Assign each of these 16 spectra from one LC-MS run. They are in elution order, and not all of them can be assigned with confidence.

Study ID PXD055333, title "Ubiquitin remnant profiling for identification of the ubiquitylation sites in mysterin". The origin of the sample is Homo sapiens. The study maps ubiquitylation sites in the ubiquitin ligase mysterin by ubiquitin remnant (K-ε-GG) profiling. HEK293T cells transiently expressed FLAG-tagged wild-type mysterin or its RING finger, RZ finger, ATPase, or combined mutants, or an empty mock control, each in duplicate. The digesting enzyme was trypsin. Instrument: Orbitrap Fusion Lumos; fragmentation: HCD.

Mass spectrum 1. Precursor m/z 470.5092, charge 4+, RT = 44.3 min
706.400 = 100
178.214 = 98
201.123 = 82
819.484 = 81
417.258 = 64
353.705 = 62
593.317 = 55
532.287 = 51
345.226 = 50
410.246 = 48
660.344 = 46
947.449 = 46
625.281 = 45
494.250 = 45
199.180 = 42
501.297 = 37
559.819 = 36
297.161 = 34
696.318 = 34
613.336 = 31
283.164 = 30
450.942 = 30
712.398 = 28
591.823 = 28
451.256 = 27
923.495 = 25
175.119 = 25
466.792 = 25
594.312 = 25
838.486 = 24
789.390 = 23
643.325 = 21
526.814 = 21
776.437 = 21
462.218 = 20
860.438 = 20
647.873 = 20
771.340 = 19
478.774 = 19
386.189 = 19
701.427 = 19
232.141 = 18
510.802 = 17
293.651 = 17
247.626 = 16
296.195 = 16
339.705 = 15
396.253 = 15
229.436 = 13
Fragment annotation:
mz,ion
175.119,y1 +R
417.258,y2 +K[+114.0429]
532.287,y3 +D
660.344,y4 +Q
789.390,y5 +E
860.438,y6 +A
947.449,y7 +S
494.250,b4
247.626,b4²⁺
593.317,b5 +V
297.161,b5²⁺
706.400,b6 +L
353.705,b6²⁺
819.484,b7 +L
410.246,b7²⁺
466.792,b8²⁺ +I
643.325,y4-NH3
386.189,y5-H2O²⁺
501.297,b9-H2O²⁺
201.123,int IS
Candidates, best first:
1. ARHEVLLISAEQDK[+114.0429]R	99%
Modified residues: a diglycine remnant of ubiquitin on K14
Cleavages seen: 11 of 14
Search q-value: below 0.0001
Taxon: Homo sapiens
Measured neutral mass: 1878.008 Da

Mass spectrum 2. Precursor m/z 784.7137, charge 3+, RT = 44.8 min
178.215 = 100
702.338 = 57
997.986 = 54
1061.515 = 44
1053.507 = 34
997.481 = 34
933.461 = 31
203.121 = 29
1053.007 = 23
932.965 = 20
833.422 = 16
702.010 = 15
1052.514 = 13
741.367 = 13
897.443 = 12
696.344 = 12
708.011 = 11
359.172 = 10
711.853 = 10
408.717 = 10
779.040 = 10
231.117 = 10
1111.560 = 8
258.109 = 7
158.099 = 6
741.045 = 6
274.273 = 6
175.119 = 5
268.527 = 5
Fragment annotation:
mz,ion
175.119,y1 +R
408.717,y6²⁺
711.853,y11²⁺
897.443,y13²⁺ +EK[+114.0429]
932.965,y14²⁺ +A
997.481,y15²⁺ +E
1061.515,y16²⁺ +Q
708.011,y16³⁺
231.117,b2 +MV
359.172,b3 +Q
1052.514,y16-H2O²⁺
1053.007,y16-NH3²⁺
702.338,b11-H2O²⁺
203.121,a2
779.040,prec-NH3³⁺
258.109,int QE
933.461,y14²⁺ 13C
997.986,y15²⁺ 13C
1053.507,y16-NH3²⁺ 13C
Candidates, best first:
1. MVQEAEK[+114.0429]YKAEDEVQRER	85%
2. MVQEAEKYK[+114.0429]AEDEVQRER	5%
The site of the modification is ambiguous.
Modified residues: a diglycine remnant of ubiquitin on K7
Cleavages seen: 7 of 17
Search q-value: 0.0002
Taxon: Homo sapiens
Measured neutral mass: 2351.119 Da

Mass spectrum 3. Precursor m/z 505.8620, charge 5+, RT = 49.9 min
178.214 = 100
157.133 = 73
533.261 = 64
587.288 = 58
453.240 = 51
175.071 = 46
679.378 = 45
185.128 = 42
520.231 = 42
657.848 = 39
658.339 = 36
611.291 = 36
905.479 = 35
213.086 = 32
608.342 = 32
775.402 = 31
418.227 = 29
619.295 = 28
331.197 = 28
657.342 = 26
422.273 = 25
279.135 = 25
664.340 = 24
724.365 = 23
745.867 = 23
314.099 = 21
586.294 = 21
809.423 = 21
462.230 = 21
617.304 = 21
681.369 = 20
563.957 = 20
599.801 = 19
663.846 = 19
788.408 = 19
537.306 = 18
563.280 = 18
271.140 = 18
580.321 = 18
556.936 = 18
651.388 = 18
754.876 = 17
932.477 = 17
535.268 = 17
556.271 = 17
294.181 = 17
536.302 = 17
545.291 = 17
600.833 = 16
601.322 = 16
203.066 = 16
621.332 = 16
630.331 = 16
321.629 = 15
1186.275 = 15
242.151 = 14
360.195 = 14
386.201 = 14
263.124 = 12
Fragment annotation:
mz,ion
294.181,y2 +FK
422.273,y3 +K
537.306,y4 +D
608.342,y5 +A
679.378,y6 +A
905.479,y8 +PE
453.240,y8²⁺
185.128,b2 +LA
157.133,a2
386.201,int AADK
Candidates, best first:
1. LALK[+114.0429]YHPDKNPDNPEAADKFK	75%
2. LALKYHPDK[+114.0429]NPDNPEAADKFK	15%
The site of the modification is ambiguous.
Taxon: Homo sapiens
Measured neutral mass: 2524.274 Da

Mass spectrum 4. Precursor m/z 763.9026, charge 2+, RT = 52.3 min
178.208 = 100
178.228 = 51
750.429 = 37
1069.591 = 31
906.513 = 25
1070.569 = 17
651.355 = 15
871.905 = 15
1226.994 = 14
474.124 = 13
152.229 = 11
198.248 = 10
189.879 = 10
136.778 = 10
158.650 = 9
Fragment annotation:
mz,ion
651.355,y4
750.429,y5 +V
906.513,y7 +GV
1069.591,y8 +Y
Candidates, best first:
1. IGEGTYGVVYK[+114.0429]AR	90%
Modified residues: a diglycine remnant of ubiquitin on K11
Cleavages seen: 4 of 12
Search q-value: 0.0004
Taxon: Homo sapiens
Measured neutral mass: 1525.791 Da

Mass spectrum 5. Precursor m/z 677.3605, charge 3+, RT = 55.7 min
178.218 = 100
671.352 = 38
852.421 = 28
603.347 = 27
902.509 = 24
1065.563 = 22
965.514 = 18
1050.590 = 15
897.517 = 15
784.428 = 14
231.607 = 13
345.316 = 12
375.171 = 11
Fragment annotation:
mz,ion
603.347,y5
902.509,y7 +GK[+114.0429]
1065.563,y8 +Y
852.421,b9
965.514,b10 +L
671.352,prec-H2O³⁺
Candidates, best first:
1. TGTALHEAALYGK[+114.0429]TEVVR	60%
Measured neutral mass: 2029.060 Da

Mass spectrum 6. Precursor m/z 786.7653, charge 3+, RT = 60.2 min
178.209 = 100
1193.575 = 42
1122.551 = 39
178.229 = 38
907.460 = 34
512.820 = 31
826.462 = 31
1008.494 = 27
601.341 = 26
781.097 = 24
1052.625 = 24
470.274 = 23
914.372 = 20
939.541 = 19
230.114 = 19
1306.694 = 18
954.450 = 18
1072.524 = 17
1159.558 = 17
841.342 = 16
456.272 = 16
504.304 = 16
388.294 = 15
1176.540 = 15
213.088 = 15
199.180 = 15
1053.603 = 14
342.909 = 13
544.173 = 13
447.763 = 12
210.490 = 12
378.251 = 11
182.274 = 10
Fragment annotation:
mz,ion
388.294,y3 +KIK
907.460,y8
1122.551,y10 +NT
826.462,b6
939.541,b7 +I
470.274,b7²⁺
1052.625,b8 +L
781.097,prec-NH3³⁺
Candidates, best first:
1. RIENAK[+114.0429]ILIANTGMDTDKIK	90%
Modified residues: a diglycine remnant of ubiquitin on K6
Cleavages seen: 6 of 19
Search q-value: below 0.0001
Taxon: Homo sapiens
Measured neutral mass: 2357.274 Da

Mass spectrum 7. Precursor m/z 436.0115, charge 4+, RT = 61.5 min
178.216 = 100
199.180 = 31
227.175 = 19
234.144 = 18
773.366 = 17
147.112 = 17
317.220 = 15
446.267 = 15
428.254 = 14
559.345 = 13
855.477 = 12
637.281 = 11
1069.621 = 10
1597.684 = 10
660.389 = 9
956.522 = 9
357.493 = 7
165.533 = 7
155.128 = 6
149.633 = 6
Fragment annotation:
mz,ion
147.112,y1 +K
317.220,y3 +GI
446.267,y4 +E
559.345,y5 +L
660.389,y6 +T
227.175,b2 +IL
428.254,y4-H2O
199.180,a2
Candidates, best first:
1. ILVK[+114.0429]RDELTLEGIK	90%
Modified residues: a diglycine remnant of ubiquitin on K4
Cleavages seen: 6 of 13
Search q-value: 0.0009
Taxon: Homo sapiens
Measured neutral mass: 1740.017 Da

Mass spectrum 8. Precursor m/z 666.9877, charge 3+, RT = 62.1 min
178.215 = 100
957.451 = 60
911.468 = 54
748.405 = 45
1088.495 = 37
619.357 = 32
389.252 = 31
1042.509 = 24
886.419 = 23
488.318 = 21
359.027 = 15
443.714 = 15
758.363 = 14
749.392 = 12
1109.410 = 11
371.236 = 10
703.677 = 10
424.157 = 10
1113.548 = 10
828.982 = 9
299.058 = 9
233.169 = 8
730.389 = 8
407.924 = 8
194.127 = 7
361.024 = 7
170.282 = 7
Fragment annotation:
mz,ion
389.252,y2 +K[+114.0429]K
488.318,y3 +V
619.357,y4 +M
748.405,y5 +E
911.468,y6 +Y
1042.509,y7 +M
1113.548,y8 +A
371.236,b3 +KLE
758.363,b6 +EEE
886.419,b7 +Q
443.714,b7²⁺
957.451,b8 +A
1088.495,b9 +M
730.389,y5-H2O
424.157,int MYE
Candidates, best first:
1. KLEEEEQAMYEMVK[+114.0429]K	95%
Modified residues: a diglycine remnant of ubiquitin on K14
Cleavages seen: 9 of 14
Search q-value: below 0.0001
Taxon: Homo sapiens
Measured neutral mass: 1997.941 Da

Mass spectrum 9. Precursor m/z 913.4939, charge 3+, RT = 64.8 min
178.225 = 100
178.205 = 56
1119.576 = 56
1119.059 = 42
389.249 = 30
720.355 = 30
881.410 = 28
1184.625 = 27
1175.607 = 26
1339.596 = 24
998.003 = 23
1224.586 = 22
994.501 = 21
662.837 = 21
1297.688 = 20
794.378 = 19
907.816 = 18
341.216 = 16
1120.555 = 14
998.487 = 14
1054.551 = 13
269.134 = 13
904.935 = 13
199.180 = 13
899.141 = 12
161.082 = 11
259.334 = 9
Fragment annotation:
mz,ion
389.249,y2 +K[+114.0429]K
662.837,b11²⁺
720.355,b12²⁺ +D
998.003,b19²⁺
1054.551,b20²⁺ +L
1119.059,b21²⁺ +E
1175.607,b22²⁺ +I
907.816,prec-NH3³⁺
Candidates, best first:
1. IVSRPEELREDDVGTGAGLLEIK[+114.0429]K	65%
2. IVSRPEELREDDVGTGAGLLEIKK[+114.0429]	25%
The site of the modification is ambiguous.
Taxon: Homo sapiens
Measured neutral mass: 2737.460 Da

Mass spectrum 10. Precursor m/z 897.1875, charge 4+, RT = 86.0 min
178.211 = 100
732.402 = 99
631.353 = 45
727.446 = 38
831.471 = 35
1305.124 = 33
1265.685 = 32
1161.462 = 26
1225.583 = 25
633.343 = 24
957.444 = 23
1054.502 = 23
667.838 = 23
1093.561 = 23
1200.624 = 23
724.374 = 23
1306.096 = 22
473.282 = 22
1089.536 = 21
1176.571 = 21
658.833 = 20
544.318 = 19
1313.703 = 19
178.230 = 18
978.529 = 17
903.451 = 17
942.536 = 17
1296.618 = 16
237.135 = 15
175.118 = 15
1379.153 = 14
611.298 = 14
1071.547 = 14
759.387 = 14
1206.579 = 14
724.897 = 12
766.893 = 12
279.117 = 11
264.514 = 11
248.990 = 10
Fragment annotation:
mz,ion
175.118,y1 +R
473.282,y4 +ANL
544.318,y5 +A
631.353,y6 +S
732.402,y7 +T
831.471,y8 +V
978.529,y9 +F
1093.561,y10 +D
237.135,b2 +VH
611.298,b11²⁺
667.838,b12²⁺ +L
724.374,b13²⁺ +I
1206.579,y11-H2O
658.833,b12-H2O²⁺
Candidates, best first:
1. VHLAEK[+114.0429]GDGAELIWDKDDPSAMDFVTSAANLR	90%
Modified residues: a diglycine remnant of ubiquitin on K6
Cleavages seen: 12 of 31
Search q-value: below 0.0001
Taxon: Homo sapiens
Measured neutral mass: 3584.721 Da

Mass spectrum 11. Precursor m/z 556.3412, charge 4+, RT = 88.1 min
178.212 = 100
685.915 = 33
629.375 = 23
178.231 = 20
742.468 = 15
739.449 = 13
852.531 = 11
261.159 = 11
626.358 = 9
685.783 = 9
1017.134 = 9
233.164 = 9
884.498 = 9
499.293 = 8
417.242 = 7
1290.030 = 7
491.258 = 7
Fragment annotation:
mz,ion
884.498,y7
499.293,y8²⁺ +L
629.375,y10²⁺ +FL
685.915,y11²⁺ +I
742.468,y12²⁺ +L
626.358,b6
739.449,b7 +L
852.531,b8 +L
233.164,int IF-CO
261.159,int IF
Candidates, best first:
1. AKVNVNLLIFLLNKKFYGK	90%
Modified residues: none
Cleavages seen: 6 of 18
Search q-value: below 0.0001
Taxon: Homo sapiens
Measured neutral mass: 2221.336 Da

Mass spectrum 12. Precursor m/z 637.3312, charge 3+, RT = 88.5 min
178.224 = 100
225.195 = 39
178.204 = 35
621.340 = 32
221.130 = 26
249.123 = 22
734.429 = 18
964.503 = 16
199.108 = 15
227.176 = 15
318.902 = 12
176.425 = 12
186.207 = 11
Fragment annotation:
mz,ion
621.340,y4
734.429,y5 +L
249.123,b2 +TF
221.130,a2
Candidates, best first:
1. TFAPEEISAMVLTK[+114.0429]MK	55%
Measured neutral mass: 1908.972 Da

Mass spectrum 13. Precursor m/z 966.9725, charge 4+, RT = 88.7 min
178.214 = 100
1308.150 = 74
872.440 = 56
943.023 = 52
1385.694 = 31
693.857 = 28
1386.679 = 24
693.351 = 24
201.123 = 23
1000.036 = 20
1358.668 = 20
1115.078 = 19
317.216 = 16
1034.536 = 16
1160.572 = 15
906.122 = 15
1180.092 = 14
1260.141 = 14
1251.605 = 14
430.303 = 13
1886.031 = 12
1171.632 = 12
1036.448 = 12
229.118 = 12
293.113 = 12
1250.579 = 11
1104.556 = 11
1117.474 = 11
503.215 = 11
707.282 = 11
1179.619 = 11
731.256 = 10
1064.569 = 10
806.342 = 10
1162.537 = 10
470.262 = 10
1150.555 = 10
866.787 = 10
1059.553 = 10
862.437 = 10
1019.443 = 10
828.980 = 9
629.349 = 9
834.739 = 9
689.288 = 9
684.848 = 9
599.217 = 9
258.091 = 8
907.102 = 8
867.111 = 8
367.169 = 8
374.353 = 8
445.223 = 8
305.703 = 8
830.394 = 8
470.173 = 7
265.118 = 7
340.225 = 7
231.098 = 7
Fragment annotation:
mz,ion
317.216,y3 +GLK
430.303,y4 +I
828.980,y15²⁺
943.023,y17²⁺ +PM
1000.036,y18²⁺ +N
1064.569,y19²⁺ +E
1115.078,y20²⁺ +T
1179.619,y21²⁺ +E
1308.150,y23²⁺ +PC[+57.0215]
872.440,y23³⁺
1358.668,y24²⁺ +T
906.122,y24³⁺
229.118,b2 +EV
707.282,b6
806.342,b7 +V
1036.448,b9 +TE
1250.579,b11 +LT
503.215,b4-H2O
689.288,b6-H2O
201.123,a2
231.098,int TE
258.091,int PC[+57.0215]
265.118,int YE-CO
293.113,int YE
Candidates, best first:
1. EVYEGEVTELTPC[+57.0215]ETENPMGGYGK[+114.0429]TISHVIIGLK	90%
Modified residues: carbamidomethylation on C13 and a diglycine remnant of ubiquitin on K24
Cleavages seen: 14 of 33
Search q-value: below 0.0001
Taxon: Homo sapiens
Measured neutral mass: 3863.861 Da

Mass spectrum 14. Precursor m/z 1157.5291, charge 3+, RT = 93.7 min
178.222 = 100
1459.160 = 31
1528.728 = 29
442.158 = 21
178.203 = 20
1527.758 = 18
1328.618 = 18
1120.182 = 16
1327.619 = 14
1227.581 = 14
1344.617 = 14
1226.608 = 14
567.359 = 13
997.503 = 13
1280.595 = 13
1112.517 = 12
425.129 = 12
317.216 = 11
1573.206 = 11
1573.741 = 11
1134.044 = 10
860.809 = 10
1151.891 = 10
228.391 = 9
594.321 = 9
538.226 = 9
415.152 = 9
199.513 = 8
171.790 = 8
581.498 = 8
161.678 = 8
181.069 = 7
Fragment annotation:
mz,ion
317.216,y3 +AVK
567.359,y5 +HL
997.503,y8 +WED
1112.517,y9 +D
1327.619,y11 +TN
1527.758,y13 +SL
442.158,b4
425.129,b4-NH3
1328.618,y11 13C
Candidates, best first:
1. NPDDITQEEYGEFYK[+114.0429]SLTNDWEDHLAVK	90%
Modified residues: a diglycine remnant of ubiquitin on K15
Cleavages seen: 7 of 27
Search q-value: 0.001
Taxon: Homo sapiens
Measured neutral mass: 3469.565 Da

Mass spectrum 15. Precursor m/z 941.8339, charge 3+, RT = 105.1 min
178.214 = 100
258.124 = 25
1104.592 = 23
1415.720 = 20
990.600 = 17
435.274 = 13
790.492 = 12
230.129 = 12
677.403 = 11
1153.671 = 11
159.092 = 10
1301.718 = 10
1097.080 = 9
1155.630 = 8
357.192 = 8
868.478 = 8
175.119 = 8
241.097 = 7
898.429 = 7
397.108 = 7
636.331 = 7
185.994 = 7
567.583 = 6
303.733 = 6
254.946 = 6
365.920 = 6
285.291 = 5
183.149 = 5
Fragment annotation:
mz,ion
175.119,y1 +R
435.274,y3 +FL
677.403,y4 +K[+114.0429]
790.492,y5 +L
990.600,y7 +SL
1153.671,y8 +Y
1415.720,y10 +DM[+15.9949]
1104.592,y17²⁺
258.124,b2 +WA
357.192,b3 +V
230.129,a2
159.092,immonium W
Candidates, best first:
1. WAVTGTPIQNNLLDM[+15.9949]YSLLK[+114.0429]FLR	90%
Modified residues: oxidation on M15 and a diglycine remnant of ubiquitin on K20
Cleavages seen: 10 of 22
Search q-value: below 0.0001
Taxon: Homo sapiens
Measured neutral mass: 2822.480 Da

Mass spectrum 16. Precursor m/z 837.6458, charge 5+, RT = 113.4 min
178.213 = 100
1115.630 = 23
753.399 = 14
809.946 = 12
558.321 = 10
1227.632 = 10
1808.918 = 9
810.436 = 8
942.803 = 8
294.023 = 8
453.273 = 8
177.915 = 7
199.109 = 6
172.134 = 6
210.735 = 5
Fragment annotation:
mz,ion
1115.630,y10
558.321,y10²⁺
753.399,y14²⁺
809.946,y15²⁺ +L
Candidates, best first:
1. GFK[+114.0429]DQIYDIFQKLNSNTQVVLLSATMPSDVLEVTKK	35%
2. GFKDQIYDIFQK[+114.0429]LNSNTQVVLLSATMPSDVLEVTKK	20%
The site of the modification is ambiguous.
Measured neutral mass: 4183.193 Da